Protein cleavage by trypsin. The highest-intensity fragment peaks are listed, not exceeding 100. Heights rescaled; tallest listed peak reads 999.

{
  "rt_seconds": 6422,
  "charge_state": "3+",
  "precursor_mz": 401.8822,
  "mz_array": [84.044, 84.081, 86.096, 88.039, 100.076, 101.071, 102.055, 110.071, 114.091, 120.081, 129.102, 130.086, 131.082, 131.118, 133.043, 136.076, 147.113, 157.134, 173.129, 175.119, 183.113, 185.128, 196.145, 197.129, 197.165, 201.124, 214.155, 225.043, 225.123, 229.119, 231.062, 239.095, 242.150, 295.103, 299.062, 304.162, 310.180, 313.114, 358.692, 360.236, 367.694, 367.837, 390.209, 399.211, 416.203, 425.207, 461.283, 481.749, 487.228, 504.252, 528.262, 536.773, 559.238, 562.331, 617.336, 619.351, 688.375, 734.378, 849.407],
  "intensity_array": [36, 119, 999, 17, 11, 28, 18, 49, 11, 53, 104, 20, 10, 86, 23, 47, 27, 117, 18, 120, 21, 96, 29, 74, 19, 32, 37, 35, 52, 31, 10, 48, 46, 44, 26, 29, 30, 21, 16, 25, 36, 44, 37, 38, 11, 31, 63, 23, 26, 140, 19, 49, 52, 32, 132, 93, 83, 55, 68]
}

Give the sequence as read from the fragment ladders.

The precursor appears at m/z 401.8822 with charge 3+; its neutral mass is 1202.625 Da.

From the C-terminus, the y series, with water plus one proton (19.018) as its origin:
y1 175.119: +156.101 = R
y2 360.236: +185.117 = K(+57.02)
y3 461.283: +101.047 = T
y4 562.331: +101.048 = T
y5 619.351: +57.020 = G
y6 734.378: +115.027 = D
y7 849.407: +115.029 = D
Difference between MH+ and the last y ion: 354.23 = an unresolved gap

These singly charged ions give only part of the sequence: {354.23}DDGTTK[Carbamidomethyl]R.

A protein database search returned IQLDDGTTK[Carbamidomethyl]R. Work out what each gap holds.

354.23: IQL, 354.227 by calculation
Calculated mass 1202.626 Da; observed 1202.625 Da.

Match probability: 0.90
Peak annotations:
  84.044 Imm-Q-NH3
  86.096 Imm-L/I
  88.039 Imm-D
  101.071 Imm-Q
  175.119 y1
  201.124 int. LD-CO
  214.155 a2
  225.123 b2-NH3
  229.119 int. LD
  231.062 int. DD
  242.150 b2
  310.180 y5++
  358.692 y6-H2O++
  360.236 y2
  367.694 y6++
  416.203 y7-H2O++
  425.207 y7++
  461.283 y3
  481.749 y8++
  536.773 y9-H2O++
  562.331 y4
  619.351 y5
  734.378 y6
  849.407 y7